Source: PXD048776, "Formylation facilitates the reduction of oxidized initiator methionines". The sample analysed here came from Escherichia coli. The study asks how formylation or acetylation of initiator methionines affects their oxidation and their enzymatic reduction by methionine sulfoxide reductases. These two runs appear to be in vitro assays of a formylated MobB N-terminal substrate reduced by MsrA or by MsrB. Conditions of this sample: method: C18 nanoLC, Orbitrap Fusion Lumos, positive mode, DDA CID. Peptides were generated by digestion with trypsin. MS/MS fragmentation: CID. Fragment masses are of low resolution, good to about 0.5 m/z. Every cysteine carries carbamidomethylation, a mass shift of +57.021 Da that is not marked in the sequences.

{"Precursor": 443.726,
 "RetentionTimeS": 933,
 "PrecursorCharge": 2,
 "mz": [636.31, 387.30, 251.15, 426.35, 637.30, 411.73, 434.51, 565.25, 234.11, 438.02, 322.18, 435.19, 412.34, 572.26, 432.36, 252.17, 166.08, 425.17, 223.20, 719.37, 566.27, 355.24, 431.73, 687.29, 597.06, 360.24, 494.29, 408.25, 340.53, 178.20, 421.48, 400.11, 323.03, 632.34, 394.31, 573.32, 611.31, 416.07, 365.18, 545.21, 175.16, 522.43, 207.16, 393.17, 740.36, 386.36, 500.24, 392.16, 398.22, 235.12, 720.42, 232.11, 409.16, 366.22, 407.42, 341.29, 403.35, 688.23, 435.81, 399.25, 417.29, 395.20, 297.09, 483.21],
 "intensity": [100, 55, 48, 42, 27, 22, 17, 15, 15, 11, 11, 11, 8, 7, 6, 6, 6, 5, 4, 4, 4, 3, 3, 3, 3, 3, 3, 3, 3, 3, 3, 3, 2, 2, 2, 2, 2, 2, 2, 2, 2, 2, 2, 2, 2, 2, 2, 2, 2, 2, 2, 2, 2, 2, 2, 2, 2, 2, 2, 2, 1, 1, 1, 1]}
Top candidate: IHAAEM[Oxidation]AK
Assignment confidence: 99%
PTMs: oxidation on M6
Molecular formula: C37H63N11O12S
Monoisotopic mass: 885.4378 Da
Explained intensity: 58%
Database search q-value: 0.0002
From protein: Peptide chain release factor 1 (prfA, P0A7I2)
Protein positions: 278-285
Organism: Escherichia coli
Order not fixed by the main ion series: A4-E5, M6-K8
Annotation:
- 223.20: a(2)
- 234.11: b(2)-NH3
- 251.15: b(2)
- 322.18: b(3)
- 365.18: y(3)
- 387.30: y(7)++
- 434.51: prec-H2O++
- 522.43: b(5)
- 565.25: y(5)
- 566.27: y(5) M+1
- 636.31: y(6)
- 637.30: y(6) M+1